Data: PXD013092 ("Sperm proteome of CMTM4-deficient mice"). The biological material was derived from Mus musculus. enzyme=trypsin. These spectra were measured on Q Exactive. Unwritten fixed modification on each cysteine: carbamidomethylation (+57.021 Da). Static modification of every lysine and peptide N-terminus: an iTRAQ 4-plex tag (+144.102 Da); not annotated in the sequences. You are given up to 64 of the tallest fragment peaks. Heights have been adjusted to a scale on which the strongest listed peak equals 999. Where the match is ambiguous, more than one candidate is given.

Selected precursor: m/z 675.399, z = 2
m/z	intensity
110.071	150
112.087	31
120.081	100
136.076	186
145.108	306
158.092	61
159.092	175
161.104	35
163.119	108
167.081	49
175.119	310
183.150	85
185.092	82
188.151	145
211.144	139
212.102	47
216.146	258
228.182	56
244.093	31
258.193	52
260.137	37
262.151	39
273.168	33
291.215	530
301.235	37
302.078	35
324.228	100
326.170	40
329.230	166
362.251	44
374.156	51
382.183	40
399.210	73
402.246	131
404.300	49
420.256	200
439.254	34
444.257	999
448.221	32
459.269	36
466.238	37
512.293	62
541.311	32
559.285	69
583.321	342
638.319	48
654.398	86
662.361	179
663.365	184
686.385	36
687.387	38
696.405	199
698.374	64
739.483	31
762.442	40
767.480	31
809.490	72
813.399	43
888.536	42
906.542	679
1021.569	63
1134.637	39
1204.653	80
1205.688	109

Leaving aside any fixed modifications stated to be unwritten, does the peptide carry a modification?
No, none to report.

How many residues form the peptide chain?
9 residues in total.

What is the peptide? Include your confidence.
ALDPLLYEK
Match confidence: secure

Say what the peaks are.
y1 = 291.22 | y2 = 420.26 | y3 = 583.32 | y4 = 696.41 | y5 = 809.49 | y6 = 906.54 | y7 = 1021.57 | b1 = 216.15 | b2 = 329.23 | b3 = 444.26 | b4 = 541.31 | b5 = 654.40 | b6 = 767.48 | y2-18 = 402.25 | y6-18 = 888.54 | a1 = 188.15 | a2 = 301.24 | a6 = 739.48 | int(PL-28) = 183.15 | int(PL) = 211.14 | int(PLL) = 324.23 | int(LDP) = 326.17 | int(LDPL) = 439.25 | imm(Y) = 136.08 | whole tag = 145.11

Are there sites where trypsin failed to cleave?
Missed cleavages: none.